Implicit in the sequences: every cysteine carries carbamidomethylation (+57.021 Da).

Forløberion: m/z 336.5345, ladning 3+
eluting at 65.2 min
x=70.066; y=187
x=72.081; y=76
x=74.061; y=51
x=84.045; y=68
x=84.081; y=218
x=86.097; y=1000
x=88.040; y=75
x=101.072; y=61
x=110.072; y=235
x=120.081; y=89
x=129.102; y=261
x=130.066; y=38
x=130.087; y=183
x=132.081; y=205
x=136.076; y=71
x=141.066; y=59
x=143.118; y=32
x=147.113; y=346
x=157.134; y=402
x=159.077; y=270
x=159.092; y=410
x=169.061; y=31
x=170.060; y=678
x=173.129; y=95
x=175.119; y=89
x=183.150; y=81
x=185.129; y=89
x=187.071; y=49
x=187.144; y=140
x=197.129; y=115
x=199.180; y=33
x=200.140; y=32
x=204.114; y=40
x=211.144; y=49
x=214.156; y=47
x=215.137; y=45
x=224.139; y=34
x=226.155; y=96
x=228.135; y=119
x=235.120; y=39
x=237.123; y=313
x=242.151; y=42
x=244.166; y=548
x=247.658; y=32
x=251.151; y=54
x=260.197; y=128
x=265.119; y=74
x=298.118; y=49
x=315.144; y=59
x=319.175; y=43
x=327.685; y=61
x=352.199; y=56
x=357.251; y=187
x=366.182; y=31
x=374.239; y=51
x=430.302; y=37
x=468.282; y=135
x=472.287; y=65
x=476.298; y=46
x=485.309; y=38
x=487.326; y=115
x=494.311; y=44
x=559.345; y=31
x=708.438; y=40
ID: DAITLHPIK (confidence 0.99)
Modified residues: none | Monoisotopic mass: 1006.5811 Da | Bonds covered: 6 of 8 | Precursor neutral mass: 1006.582 Da | Stretches of unproven order: D1-A2, T4-L5
Interpreted peaks: y_1 at 147.113 | y_1^2 at 74.061 | y_2 at 260.197 | y_3 at 357.251 | y_4 at 494.311 | y_4^2 at 247.658 | y_6 at 708.438 | b_2 at 187.071 | y_1-H2O at 129.102 | y_1-NH3 at 130.087 | y_4-H2O at 476.298 | b_2-H2O at 169.061 | a_1 at 88.040 | a_2 at 159.077 | internal-TLH at 352.199 | imm. P at 70.066 | imm. K-NH3 at 84.081 | imm. L/I at 86.097 | imm. H at 110.072

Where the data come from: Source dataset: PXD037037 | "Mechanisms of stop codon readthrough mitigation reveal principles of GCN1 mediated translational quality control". Organisms in this study: Caenorhabditis elegans and Homo sapiens. Proteolytic enzyme: trypsin. Fragmentation: HCD; instrument: Q Exactive HF.